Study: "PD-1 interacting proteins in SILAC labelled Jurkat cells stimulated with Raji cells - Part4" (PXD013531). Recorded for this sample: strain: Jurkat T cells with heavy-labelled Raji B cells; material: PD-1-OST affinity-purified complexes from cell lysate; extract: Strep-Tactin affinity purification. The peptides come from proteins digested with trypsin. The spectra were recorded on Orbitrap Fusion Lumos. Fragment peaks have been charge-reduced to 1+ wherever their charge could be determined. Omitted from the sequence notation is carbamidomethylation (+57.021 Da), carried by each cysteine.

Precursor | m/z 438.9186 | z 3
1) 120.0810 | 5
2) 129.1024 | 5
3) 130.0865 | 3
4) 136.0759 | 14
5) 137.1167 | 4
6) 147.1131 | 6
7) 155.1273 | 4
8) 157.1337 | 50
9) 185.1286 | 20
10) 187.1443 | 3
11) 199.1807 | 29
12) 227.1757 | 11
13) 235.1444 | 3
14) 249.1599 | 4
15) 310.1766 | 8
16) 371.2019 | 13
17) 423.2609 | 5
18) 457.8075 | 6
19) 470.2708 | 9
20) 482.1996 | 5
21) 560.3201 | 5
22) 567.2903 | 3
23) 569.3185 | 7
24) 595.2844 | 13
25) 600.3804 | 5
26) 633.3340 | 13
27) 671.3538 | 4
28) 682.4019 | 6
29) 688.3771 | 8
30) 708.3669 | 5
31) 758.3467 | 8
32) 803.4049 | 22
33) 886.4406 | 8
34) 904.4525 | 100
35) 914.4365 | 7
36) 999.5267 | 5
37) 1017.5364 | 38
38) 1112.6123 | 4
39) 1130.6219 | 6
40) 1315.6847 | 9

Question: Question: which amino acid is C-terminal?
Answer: The residue is lysine (K).

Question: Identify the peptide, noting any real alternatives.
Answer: ALLLTDQHLYK
Assignment confidence: 99%

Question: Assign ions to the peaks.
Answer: 147.11 y1, 310.18 y2, 423.26 y3, 560.32 y4, 688.38 y5, 803.40 y6, 904.45 y7, 1017.54 y8, 1130.62 y9, 185.13 b2, 129.10 y1-H2O, 130.09 y1-NH3, 671.35 y5-NH3, 886.44 y7-H2O, 999.53 y8-H2O, 1112.61 y9-H2O, 157.13 a2, 199.18 int. LL-CO, 227.18 int. LL, 482.20 int. TDQH, 136.08 imm Y

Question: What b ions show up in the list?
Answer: b2.

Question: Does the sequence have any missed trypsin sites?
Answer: There are none.

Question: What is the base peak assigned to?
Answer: For m/z 904.4525, the assignment is y7: the last 7 residues (TDQHLYK), charge 1+.

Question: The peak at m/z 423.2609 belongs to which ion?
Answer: That's y3 at m/z 423.2609, in other words the last 3 residues (LYK), charge 1+.